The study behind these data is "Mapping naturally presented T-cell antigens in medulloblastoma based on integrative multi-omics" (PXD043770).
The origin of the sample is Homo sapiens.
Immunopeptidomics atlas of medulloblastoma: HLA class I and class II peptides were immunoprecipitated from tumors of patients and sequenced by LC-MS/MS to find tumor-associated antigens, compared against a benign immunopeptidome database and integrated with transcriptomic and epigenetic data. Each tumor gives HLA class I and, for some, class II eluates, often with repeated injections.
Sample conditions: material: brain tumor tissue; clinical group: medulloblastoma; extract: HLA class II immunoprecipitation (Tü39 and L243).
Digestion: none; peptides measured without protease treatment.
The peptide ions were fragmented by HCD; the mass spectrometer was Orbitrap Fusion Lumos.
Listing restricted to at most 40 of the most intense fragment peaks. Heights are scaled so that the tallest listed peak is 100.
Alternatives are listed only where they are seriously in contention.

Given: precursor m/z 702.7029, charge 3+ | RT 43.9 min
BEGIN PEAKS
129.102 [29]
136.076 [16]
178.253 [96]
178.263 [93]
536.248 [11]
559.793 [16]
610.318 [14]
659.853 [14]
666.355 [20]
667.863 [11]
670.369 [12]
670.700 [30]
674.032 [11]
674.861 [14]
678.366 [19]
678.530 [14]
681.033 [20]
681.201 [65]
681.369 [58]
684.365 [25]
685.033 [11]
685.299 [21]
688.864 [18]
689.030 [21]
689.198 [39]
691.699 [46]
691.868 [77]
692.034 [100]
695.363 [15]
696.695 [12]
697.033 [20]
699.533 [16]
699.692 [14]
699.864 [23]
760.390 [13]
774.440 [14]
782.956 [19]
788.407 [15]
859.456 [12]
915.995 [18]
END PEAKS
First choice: SRKNPKFMETVAEKALQE
Posterior probability: 90%
Mods: none | Formula: C91H152N26O29S | Monoisotopic mass: 2105.0939 Da | Mass error: -3.3 ppm | Matched intensity: 12% | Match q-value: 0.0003 | Protein: Clusterin (CLU, P10909) | Taxon: Homo sapiens
Assigned peaks:
m/z 559.793: b_9++
m/z 610.318: b_10++
m/z 659.853: b_11++
m/z 695.363: b_12++
m/z 696.695: precursor-H2O+++
m/z 697.033: precursor-NH3+++
m/z 788.407: y_7+
m/z 859.456: b_15++
m/z 915.995: b_16++